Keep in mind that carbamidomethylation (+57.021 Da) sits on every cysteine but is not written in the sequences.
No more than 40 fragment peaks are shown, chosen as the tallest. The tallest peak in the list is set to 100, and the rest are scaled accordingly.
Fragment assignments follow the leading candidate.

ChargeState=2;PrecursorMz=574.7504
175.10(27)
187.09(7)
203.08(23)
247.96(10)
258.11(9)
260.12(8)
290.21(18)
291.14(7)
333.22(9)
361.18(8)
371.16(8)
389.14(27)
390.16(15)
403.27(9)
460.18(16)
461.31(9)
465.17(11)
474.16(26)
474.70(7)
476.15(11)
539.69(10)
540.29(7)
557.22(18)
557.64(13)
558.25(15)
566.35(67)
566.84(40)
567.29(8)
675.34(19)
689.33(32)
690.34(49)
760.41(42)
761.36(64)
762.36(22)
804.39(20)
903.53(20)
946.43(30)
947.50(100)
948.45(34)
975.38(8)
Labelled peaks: y1 or a2 (175.10); b2 (203.08); b3 (260.12); y2 (290.21); a4 (361.18); b4-H2O (371.16); b4 (389.14); y3 (403.27); b5 (460.18); y10 2+ (539.69); b6-H2O or y5-NH3 (557.22); y6 (689.33); y7 (760.41); y9 (946.43)
Proposed peptides:
- AMGEADGNLDR | confident
Modifications: none | Calculated monoisotopic mass: 1147.4928 Da | Precursor error: -5.7 ppm | Matched intensity: 31% | Cleavages seen: 7 of 10 | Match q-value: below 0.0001 | From protein: 40S ribosomal protein S21 (AB1Y20_008396, A0AB34IQY2) | Residues: 77-87 | Observed mass: 1147.486 Da

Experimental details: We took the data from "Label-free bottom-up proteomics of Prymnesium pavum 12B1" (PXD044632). The sample was obtained from Prymnesium parvum. Peptides were generated by digestion with trypsin. Run on Orbitrap Fusion, fragmented with CID. Fragment m/z values are accurate only to about 0.5.